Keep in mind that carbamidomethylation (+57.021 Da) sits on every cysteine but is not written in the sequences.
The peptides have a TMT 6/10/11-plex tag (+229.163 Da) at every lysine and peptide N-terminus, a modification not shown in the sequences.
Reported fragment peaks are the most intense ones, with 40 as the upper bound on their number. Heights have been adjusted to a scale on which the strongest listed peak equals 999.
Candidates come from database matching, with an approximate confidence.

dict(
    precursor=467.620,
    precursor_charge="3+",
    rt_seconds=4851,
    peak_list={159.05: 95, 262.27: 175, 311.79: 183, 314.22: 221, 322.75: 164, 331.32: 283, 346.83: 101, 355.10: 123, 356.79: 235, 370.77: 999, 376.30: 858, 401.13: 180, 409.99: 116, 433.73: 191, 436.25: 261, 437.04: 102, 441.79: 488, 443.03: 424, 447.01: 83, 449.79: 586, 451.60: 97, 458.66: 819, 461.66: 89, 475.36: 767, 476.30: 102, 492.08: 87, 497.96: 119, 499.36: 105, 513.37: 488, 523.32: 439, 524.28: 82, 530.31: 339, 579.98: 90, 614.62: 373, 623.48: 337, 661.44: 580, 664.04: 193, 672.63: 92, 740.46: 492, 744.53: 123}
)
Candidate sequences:
#1 HYPLWVK, 99%
Modifications: only the fixed ones; Formula: C64[13C]8H107N13[15N]2O13; Backbone bonds with an ion: 5 of 6; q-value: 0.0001; Source protein: MAX gene-associated protein (MGA, Q8IWI9); Residues the ladder does not order: H1-Y2
Peak labels: W immonium (159.05), b3^2 (314.22), y3^2 (331.32), b4^2 (370.77), y1 (376.30), y5^2 (436.25), precursor-H2O^3 (461.66), y2 (475.36), y2 M+1 (476.30), b6^2 (513.37), b2 (530.31), y3 (661.44), b4 (740.46)

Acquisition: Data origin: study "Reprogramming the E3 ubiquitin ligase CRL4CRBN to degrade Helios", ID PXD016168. Taxonomy: Homo sapiens. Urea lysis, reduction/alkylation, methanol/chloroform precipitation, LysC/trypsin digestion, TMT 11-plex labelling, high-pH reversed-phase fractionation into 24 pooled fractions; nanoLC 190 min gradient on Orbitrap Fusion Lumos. Recorded for this sample: run type: fraction series; strain: Jurkat; material: cells; health: T-cell acute lymphoblastic leukemia cell line; time: 4 hours; tmt channels: vehicle (DMSO) x3, ALV1 1 µM, ALV2 1 µM; fraction: 11. The proteins had been digested by trypsin. Instrument and fragmentation method: Orbitrap Fusion Lumos, CID. Fragment tolerance: 0.5 m/z.